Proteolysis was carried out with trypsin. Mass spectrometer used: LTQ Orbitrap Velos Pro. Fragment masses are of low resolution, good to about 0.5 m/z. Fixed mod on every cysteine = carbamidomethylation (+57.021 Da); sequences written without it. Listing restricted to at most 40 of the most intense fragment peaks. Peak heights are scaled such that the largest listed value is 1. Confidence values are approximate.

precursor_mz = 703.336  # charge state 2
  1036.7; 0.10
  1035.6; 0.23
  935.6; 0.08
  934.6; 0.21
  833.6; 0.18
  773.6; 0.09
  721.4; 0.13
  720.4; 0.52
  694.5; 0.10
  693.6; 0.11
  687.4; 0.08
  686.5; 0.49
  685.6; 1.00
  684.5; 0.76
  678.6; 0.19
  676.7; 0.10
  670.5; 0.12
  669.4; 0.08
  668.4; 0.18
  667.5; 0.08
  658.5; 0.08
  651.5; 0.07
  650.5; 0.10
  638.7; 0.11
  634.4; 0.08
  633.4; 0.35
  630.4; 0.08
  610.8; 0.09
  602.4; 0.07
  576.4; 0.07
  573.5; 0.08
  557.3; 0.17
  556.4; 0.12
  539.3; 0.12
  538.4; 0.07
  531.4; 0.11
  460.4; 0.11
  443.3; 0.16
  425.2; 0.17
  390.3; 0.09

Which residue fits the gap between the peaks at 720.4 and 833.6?
The gap equals 113.2 and corresponds to leucine or isoleucine (L/I), which has a residue mass of 113.1.

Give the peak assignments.
390.3 y3; 556.4 b6-NH3; 573.5 b6; 576.4 y5; 610.8 y12 2+; 633.4 y6; 634.4 y6 13C; 658.5 a7; 668.4 b7-H2O; 720.4 y7; 721.4 y7 13C; 773.6 b8; 833.6 y8; 934.6 y9; 935.6 y9 13C; 1035.6 y10; 1036.7 y10 13C

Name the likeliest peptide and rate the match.
GQNATTLSGGESQR - 0.99